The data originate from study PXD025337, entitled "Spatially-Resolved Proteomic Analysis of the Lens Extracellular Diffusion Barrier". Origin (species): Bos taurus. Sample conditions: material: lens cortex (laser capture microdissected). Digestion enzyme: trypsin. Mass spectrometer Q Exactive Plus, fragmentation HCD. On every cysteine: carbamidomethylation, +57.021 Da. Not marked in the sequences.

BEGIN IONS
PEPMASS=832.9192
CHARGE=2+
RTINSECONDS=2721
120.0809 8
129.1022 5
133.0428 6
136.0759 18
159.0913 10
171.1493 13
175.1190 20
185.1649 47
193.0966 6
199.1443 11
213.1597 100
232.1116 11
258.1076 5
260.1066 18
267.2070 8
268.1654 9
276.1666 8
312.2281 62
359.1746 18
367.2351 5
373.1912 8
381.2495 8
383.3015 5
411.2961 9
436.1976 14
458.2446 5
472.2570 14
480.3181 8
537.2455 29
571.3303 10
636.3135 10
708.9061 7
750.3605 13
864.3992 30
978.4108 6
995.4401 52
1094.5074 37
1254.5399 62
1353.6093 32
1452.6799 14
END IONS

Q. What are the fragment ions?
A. 175.12 -> y(1); 276.17 -> y(2); 436.20 -> y(3); 537.25 -> y(4); 636.31 -> y(5); 750.36 -> y(6); 864.40 -> y(7); 995.44 -> y(8); 1094.51 -> y(9); 1254.54 -> y(10); 1353.61 -> y(11); 1452.68 -> y(12); 213.16 -> b(2); 312.23 -> b(3); 411.30 -> b(4); 571.33 -> b(5); 978.41 -> y(8)-NH3; 185.16 -> a(2); 383.30 -> a(4); 171.15 -> VV-CO internal; 199.14 -> VV internal; 232.11 -> VC-CO internal; 260.11 -> VC internal; 359.17 -> VVC internal; 458.24 -> VVVC internal; 133.04 -> C(cam) immonium

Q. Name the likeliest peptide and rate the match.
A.
1. LVVVCVMNNVTCTR, probability 0.99

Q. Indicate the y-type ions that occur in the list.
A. y1, y2, y3, y4, y5, y6, y7, y8, y9, y10, y11 and y12.

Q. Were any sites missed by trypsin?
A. None were missed.